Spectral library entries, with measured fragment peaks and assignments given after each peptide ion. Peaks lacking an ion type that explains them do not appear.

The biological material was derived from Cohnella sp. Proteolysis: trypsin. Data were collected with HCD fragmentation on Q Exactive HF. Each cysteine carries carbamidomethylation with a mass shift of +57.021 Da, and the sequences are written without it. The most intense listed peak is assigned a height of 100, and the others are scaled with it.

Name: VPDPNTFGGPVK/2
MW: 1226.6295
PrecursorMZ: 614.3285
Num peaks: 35
120.080 5 F immonium
129.103 14 y1-H2O
130.087 9 y1-NH3
147.113 23 y1
169.134 26 a2
185.093 22 int. PD-CO
197.129 18 b2
212.103 6 int. PN
213.087 73 int. PD
246.180 4 y2
294.143 2 b3-H2O
295.138 2 int. PNT-H2O
312.156 25 b3
313.154 5 int. PNT
343.231 4 y3
400.256 5 y4
449.745 5 y9-H2O++
457.278 14 y5
458.749 72 y9++
507.744 3 y10-NH3++
516.261 9 y10++
556.272 5 y11-NH3++
564.789 84 y11++
574.259 2 int. PNTFGG
604.348 11 y6
605.311 7 prec-H2O++
605.811 8 prec-NH3++
705.399 9 y7
819.443 8 y8
885.403 9 b9
916.490 100 y9
982.455 3 b10
1014.487 2 y10-NH3
1031.517 40 y10
1128.571 12 y11
Confidence in the match: very high

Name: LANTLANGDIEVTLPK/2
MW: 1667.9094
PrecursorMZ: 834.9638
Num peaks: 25
129.102 56 y1-H2O
130.086 18 y1-NH3
147.113 31 y1
157.134 15 a2
185.129 34 b2
226.155 9 y2-H2O
244.166 100 y2
269.123 13 int. ANT-H2O
287.134 12 int. ANT
299.172 47 b3
329.182 11 int. NTL
357.247 17 y3
382.208 43 b4-H2O
400.219 62 b4
458.297 38 y4
495.293 27 b5-H2O
513.301 18 b5
566.322 9 b6-H2O
799.486 13 y7
826.436 22 prec-NH3++
971.532 33 y9
1085.586 66 y10
1139.581 12 y11-NH3
1156.621 98 y11
1269.685 25 y12
Confidence in the match: very high

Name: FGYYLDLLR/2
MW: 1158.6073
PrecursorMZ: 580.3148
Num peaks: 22
120.081 81 F immonium
136.076 100 Y immonium
158.092 2 y1-NH3
175.120 14 y1
177.103 9 a2
201.123 3 int. LD-CO
205.097 19 b2
227.176 3 int. LL
229.119 2 int. LD
288.203 3 y2
299.139 11 int. YY-CO
327.134 5 int. YY
342.205 4 int. LDL
368.159 14 b3
384.158 3 int. GYY
401.288 16 y3
516.315 18 y4
571.303 3 prec-H2O++
629.399 47 y5
792.464 53 y6
955.523 19 y7
1012.549 28 y8
Confidence in the match: very high

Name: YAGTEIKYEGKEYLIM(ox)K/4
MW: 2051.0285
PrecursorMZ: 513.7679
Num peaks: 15
102.056 13 E immonium
129.103 39 y1-H2O
130.087 9 y1-NH3
136.076 100 Y immonium
147.113 14 y1
207.114 28 a2
235.109 10 b2
288.120 4 int. GTE
294.149 8 y2
407.233 4 y3
606.651 10 y15+++
630.335 10 y16+++
683.373 12 y5
765.915 6 y12++
812.416 6 y6
Confidence in the match: very high

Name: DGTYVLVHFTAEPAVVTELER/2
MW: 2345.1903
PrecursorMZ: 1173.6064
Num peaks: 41
110.071 13 H immonium
136.075 13 Y immonium
175.120 24 y1
213.162 7 int. VL
274.103 11 b3
285.134 10 int. HF
419.157 8 b4-H2O
421.209 9 int. GTYV
437.168 15 b4
508.244 14 a5
518.224 11 b5-H2O
536.233 45 b5
631.312 32 b6-H2O
647.343 12 y5
649.320 62 b6
730.388 13 b7-H2O
746.408 16 y6
748.387 19 b7
790.920 8 y14-H2O++
799.914 46 y14++
800.419 55 y14++ M+1
849.448 11 y15++
849.954 18 y15++ M+1
885.445 60 b8
905.990 13 y16++
906.489 21 y16++ M+1
1004.524 9 a9
1013.557 82 y9
1032.525 39 b9
1116.090 19 y20++
1116.593 41 y20++ M+1
1133.560 18 b10
1142.603 32 y10
1164.604 34 prec-H2O++
1204.598 11 b11
1213.639 35 y11
1314.684 75 y12
1333.648 31 b12
1461.758 73 y13
1598.821 100 y14
1697.880 23 y15
Confidence in the match: very high

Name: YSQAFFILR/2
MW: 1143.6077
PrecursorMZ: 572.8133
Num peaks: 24
101.072 36 Q immonium
120.081 27 F immonium
136.076 100 Y immonium
175.119 19 y1
216.098 10 int. SQ
223.108 26 a2
233.094 3 b2-H2O
251.103 9 b2
261.158 4 int. FI
287.137 4 int. SQA
288.203 16 y2
295.146 3 int. FF
361.151 9 b3-H2O
379.162 4 b3
401.289 11 y3
548.356 28 y4
563.801 3 prec-H2O++
695.425 41 y5
766.463 58 y6
877.494 9 y7-NH3
894.520 29 y7
963.544 5 y8-H2O
964.521 7 y8-NH3
981.551 23 y8
Confidence in the match: very high